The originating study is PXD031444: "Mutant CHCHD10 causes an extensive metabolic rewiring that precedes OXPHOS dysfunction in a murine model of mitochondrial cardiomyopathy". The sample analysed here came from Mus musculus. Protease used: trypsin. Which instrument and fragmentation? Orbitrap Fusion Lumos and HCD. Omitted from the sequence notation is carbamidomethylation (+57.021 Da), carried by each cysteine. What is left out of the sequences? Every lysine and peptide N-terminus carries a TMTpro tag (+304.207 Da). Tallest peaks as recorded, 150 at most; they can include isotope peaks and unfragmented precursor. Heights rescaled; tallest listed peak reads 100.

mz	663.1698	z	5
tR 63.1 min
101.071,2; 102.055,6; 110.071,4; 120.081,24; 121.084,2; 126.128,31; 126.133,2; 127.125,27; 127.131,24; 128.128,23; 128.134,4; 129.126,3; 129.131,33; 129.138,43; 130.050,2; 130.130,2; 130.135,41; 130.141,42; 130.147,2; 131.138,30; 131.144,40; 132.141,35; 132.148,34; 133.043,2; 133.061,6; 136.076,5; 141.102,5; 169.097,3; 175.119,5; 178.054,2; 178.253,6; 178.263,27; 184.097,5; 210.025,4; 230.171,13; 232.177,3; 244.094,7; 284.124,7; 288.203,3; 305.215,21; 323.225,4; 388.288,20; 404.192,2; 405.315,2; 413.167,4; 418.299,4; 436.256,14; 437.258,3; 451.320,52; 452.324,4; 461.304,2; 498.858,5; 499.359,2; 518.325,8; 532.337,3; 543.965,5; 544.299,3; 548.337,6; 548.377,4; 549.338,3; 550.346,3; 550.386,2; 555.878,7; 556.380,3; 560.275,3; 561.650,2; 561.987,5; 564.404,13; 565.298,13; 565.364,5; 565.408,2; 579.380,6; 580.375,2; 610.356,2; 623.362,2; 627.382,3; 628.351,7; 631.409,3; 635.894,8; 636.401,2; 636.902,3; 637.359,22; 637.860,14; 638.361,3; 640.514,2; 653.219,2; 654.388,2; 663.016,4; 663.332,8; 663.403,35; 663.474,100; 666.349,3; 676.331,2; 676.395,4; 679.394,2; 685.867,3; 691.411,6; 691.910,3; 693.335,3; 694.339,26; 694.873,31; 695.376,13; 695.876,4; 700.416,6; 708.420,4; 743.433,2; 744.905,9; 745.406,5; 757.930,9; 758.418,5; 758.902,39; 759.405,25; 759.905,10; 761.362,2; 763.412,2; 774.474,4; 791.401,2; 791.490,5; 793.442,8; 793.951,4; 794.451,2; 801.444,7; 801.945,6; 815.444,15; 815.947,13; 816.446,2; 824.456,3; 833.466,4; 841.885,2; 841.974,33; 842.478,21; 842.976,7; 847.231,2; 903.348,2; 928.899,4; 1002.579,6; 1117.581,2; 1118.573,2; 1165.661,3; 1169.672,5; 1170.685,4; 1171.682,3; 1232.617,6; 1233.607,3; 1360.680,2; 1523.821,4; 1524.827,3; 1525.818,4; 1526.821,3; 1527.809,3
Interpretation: MEEFKDQLPADECNKLK 99%
Monoisotopic mass: 3310.8048 Da
Matched intensity: 68%
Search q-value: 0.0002
Protein: Stress-70 protein, mitochondrial (Hspa9, P38647)
Protein's organism: Mus musculus
Neutral mass: 3310.813 Da
Residues whose order the peaks leave open: F4-K5
Peak annotations: 101.071 imm Q, 102.055 imm E, 120.081 imm F, 121.084 imm F iso1, 126.128 reporter ion, 126.133 reporter ion, 127.125 reporter ion, 127.131 reporter ion, 128.128 reporter ion, 128.134 reporter ion, 129.126 reporter ion, 129.131 reporter ion, 129.138 reporter ion, 130.130 reporter ion, 130.135 reporter ion, 130.141 reporter ion, 130.147 reporter ion, 131.138 reporter ion, 131.144 reporter ion, 132.141 reporter ion, 132.148 reporter ion, 133.043 imm C(cam), 141.102 int PA-28, 169.097 int PA, 244.094 int DQ, 284.124 int PAD, 305.215 cleaved tag, 413.167 int PADE, 436.256 b1, 437.258 b1 iso1, 451.320 y1, 452.324 y1 iso1, 498.858 y3^2, 499.359 y3^2 iso1, 548.337 int KD, 549.338 int KD iso1, 555.878 y4^2, 556.380 y4^2 iso1, 561.650 y9^3, 564.404 y2, 565.298 b2, 565.408 y2 iso1, 580.375 int FK, 627.382 y5-17^2, 628.351 b5-18^2, 635.894 y5^2, 636.401 y5^2 iso1, 636.902 y5^2 iso2, 637.359 b5^2, 637.860 b5^2 iso1, 638.361 b5^2 iso2, 666.349 a3, 676.331 b3-18, 676.395 int KDQ, 685.867 b6-18^2, 691.411 y6-18^2, 691.910 y6-18^2 iso1, 694.339 b3, 694.873 b6^2, 695.376 b6^2 iso1, 695.876 b6^2 iso2, 700.416 y6^2, 757.930 y7^2, 758.902 b7^2, 759.405 b7^2 iso1, 759.905 b7^2 iso2, 793.442 y8^2, 815.444 b8^2, 815.947 b8^2 iso1, 816.446 b8^2 iso2, 833.466 y9-17^2, 841.974 y9^2, 842.478 y9^2 iso1, 842.976 y9^2 iso2